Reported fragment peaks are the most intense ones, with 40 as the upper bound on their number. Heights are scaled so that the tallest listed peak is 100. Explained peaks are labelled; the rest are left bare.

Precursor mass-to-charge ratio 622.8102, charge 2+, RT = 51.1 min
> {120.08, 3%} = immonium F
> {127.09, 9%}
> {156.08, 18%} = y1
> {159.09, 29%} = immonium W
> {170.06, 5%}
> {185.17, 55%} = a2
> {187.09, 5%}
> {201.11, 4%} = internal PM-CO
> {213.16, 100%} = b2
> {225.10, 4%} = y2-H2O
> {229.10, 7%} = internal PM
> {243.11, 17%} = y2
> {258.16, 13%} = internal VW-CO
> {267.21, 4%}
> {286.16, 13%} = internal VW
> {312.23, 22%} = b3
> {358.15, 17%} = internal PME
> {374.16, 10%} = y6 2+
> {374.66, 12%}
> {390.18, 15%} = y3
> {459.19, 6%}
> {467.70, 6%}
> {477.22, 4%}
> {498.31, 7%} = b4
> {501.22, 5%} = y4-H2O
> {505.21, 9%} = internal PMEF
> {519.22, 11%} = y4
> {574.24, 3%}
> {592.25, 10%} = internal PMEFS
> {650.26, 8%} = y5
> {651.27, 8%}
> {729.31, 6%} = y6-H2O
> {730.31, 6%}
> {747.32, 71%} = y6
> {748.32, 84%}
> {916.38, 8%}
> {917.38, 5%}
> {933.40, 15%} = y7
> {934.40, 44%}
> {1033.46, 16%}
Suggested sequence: VLVWPMEFSH
Est. probability: 0.99
Molecular formula: C60H85N13O14S
Calculated mass: 1243.6060 Da
Precursor mass error: -0.1 ppm
Matched intensity: 67%
Bond coverage: 8 of 9

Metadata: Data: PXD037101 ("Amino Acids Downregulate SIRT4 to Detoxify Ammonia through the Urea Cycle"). Species sampled: Mus musculus. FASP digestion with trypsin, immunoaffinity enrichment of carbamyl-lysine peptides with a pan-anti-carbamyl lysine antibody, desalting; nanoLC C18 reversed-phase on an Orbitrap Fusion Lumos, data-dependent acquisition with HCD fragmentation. Sample details: material: liver; extract: carbamyl-lysine peptide immunoenrichment. Protease for the digest: trypsin. MS instrument: Orbitrap Fusion Lumos | fragmentation: HCD.